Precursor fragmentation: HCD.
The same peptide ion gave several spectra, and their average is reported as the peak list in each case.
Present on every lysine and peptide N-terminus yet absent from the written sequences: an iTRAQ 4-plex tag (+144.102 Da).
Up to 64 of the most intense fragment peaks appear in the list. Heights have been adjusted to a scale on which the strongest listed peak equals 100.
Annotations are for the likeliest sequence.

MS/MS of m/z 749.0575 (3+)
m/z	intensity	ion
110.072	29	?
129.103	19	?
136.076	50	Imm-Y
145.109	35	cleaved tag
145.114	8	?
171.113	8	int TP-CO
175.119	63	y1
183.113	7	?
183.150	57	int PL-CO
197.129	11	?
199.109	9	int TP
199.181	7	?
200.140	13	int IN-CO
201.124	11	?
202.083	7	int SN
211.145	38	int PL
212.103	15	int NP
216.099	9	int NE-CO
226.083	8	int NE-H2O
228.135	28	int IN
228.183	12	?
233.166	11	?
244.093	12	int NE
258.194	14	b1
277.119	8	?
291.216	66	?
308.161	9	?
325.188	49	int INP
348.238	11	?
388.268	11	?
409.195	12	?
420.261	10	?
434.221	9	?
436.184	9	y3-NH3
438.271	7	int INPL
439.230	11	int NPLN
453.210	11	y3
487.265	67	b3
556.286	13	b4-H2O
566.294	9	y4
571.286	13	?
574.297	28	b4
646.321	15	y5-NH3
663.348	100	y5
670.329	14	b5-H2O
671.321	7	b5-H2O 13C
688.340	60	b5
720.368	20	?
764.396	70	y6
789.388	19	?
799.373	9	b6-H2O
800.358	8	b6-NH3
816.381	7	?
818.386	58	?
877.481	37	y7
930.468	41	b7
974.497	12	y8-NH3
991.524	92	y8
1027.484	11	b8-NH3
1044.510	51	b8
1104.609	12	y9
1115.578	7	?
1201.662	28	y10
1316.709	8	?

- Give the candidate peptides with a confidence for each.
  #1 INDSNEINPLNITPLYDR [0.99]

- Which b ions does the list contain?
  b1, b3, b4, b5, b7 and b8.

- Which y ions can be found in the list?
  y1, y3, y4, y5, y6, y7, y8, y9 and y10.